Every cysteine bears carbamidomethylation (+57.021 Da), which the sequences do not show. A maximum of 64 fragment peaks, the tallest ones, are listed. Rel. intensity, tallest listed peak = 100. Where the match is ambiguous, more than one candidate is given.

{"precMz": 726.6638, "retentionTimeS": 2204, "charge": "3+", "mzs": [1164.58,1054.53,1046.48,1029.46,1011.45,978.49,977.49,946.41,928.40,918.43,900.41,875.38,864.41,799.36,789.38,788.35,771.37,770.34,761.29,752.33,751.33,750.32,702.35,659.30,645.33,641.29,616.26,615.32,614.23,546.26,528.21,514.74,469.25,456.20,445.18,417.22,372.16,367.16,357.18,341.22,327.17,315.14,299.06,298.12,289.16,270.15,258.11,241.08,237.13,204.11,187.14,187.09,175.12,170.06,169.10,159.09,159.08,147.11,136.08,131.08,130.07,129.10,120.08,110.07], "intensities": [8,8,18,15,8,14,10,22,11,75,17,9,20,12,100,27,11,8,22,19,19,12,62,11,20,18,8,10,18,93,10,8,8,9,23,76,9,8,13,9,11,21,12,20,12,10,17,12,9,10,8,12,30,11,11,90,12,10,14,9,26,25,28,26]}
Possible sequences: {"ASPAEM[Oxidation]TLEWQESGVEGANR": "99%"}
Modifications: oxidation on M6
Molecular formula: C90H140N26O35S
Calculated monoisotopic mass: 2176.9695 Da
Backbone bonds with an ion: 13 of 19
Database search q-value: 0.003
Annotation:
131.08 a2
159.08 b2
159.09 imm. W
169.10 internal-PA
175.12 y1
258.11 internal-QE
289.16 y2
315.14 internal-WQ
327.17 b4
357.18 internal-VEGA
417.22 y4
445.18 internal-PAEM[Oxidation]
456.20 b5
514.74 y10-H2O^2
546.26 y5
645.33 y6
659.30 internal-PAEM[Oxidation]TL
702.35 y7
771.37 y8-H2O
789.38 y8
799.36 b8-H2O
900.41 y9-H2O
918.43 y9
928.40 b9-H2O
946.41 b9
1029.46 y10-NH3
1046.48 y10

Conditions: Digestion was done with trypsin. MS/MS on Q Exactive, fragmentation by HCD.